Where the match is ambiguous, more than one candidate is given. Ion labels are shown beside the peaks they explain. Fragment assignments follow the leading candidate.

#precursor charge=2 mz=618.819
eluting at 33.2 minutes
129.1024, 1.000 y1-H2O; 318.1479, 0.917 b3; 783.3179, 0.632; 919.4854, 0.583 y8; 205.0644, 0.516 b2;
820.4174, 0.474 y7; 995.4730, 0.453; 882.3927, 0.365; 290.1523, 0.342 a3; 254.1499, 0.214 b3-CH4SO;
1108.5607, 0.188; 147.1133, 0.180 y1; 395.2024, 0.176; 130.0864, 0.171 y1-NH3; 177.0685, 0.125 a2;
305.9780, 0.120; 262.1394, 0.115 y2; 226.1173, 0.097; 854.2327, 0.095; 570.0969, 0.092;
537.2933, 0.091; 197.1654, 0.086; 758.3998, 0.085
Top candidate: M[+15.9949]GIVGPEFKDK, 0.99
Formula: C55H89N13O17S
Explained intensity: 65%
Backbone bonds with an ion: 5 of 10
Organism: Homo sapiens
Measured neutral mass: 1235.623 Da
Residues the ladder does not order: M1-G2, G5-K9

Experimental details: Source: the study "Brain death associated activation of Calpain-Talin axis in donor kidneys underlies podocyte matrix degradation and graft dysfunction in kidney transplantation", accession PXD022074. Organism of origin: Homo sapiens. The sample: run type: fraction series; material: kidney cortex biopsy, pooled; fraction: gel slice 03. Protease: trypsin. MS instrument: Q Exactive HF.